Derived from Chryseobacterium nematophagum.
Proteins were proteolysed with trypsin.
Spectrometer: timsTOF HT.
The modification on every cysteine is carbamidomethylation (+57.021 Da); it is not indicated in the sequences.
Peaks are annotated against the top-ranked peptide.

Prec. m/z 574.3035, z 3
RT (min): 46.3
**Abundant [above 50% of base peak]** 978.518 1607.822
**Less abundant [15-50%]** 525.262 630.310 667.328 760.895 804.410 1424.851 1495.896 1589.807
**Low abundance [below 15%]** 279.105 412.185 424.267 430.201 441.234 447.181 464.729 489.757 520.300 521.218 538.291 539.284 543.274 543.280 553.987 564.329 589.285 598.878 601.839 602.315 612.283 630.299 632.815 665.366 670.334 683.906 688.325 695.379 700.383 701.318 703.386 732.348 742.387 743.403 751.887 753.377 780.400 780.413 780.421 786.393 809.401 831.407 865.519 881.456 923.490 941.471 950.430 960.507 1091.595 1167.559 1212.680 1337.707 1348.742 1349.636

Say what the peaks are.
538.291 y_4 | 667.328 y_5 +E | 780.413 y_6 +L | 881.456 y_7 +T | 441.234 y_7++ | 978.518 y_8 +P | 489.757 y_8++ | 1091.595 y_9 +L | 1348.742 y_11 +EK | 703.386 y_12++ +G | 760.895 y_13++ +N[+0.9840] | 1607.822 y_14 +S | 804.410 y_14++ | 630.310 b_6 | 743.403 b_7 +L | 960.507 y_8-H2O | 601.839 y_10-NH3++ | 751.887 y_13-H2O++ | 1589.807 y_14-H2O | 923.490 b_9-H2O | 602.315 a_6

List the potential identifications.
LSN[+0.9840]GEKLPTLEDYLK
Est. probability: 0.99

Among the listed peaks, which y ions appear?
y4, y5, y6, y7, y8, y9, y11, y12, y13 and y14.

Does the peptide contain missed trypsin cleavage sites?
1, on the C-terminal side of K6.

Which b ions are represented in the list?
b6 and b7.